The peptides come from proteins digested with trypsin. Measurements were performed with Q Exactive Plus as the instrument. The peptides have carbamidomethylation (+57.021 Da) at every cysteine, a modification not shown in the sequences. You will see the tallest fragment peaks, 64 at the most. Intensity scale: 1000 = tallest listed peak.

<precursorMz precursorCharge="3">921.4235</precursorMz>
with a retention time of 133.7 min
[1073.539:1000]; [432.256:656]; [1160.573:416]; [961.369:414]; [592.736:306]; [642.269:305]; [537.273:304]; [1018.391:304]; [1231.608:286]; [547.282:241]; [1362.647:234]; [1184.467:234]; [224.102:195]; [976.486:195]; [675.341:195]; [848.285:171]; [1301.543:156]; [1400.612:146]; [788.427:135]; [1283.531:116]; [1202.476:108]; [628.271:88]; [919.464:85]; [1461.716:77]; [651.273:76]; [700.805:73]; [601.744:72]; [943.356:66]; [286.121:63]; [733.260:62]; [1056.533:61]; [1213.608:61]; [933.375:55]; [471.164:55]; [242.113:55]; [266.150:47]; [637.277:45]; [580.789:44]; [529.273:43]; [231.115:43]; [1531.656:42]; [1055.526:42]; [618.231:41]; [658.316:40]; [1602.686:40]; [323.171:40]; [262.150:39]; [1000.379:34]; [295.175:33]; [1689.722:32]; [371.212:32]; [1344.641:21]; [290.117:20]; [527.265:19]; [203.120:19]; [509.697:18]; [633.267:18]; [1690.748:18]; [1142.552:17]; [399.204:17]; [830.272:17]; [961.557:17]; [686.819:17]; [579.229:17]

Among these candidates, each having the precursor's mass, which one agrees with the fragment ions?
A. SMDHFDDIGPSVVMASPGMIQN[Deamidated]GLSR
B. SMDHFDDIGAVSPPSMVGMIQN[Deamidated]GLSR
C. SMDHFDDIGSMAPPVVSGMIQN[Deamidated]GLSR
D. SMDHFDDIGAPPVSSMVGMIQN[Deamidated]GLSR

Best fit: A
The matched b and y ions number 30 for A, 14 for B, 14 for C and 16 for D.

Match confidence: 0.99
Explained peaks: internal VM-CO 203.120, internal GPS-H2O 224.102, internal VM 231.115, internal GPS 242.113, y(2) 262.150, internal PGM 286.121, internal MAS 290.117, internal PGMI 399.204, y(4) 432.256, b(4) 471.164, b(9)(2+) 509.697, internal PGMIQ 527.265, y(5)-H2O 529.273, y(10)(2+) 537.273, y(5) 547.282, y(11)(2+) 580.789, b(11)-H2O(2+) 592.736, b(11)(2+) 601.744, b(5) 618.231, b(12)-H2O(2+) 642.269, b(12)(2+) 651.273, y(6)-NH3 658.316, y(6) 675.341, b(13)(2+) 700.805, b(6) 733.260, y(7) 788.427, b(7)-H2O 830.272, b(7) 848.285, y(8) 919.464, a(8) 933.375, b(8)-H2O 943.356, b(8) 961.369, y(9) 976.486, b(9)-H2O 1000.379, b(9) 1018.391, y(10)-H2O 1055.526, y(10) 1073.539, y(11)-H2O 1142.552, y(11) 1160.573, b(11)-H2O 1184.467, b(11) 1202.476, y(12) 1231.608, b(12)-H2O 1283.531, b(12) 1301.543, y(13)-H2O 1344.641, y(13) 1362.647, b(13) 1400.612, y(14) 1461.716, b(14) 1531.656, b(15) 1602.686, b(16) 1689.722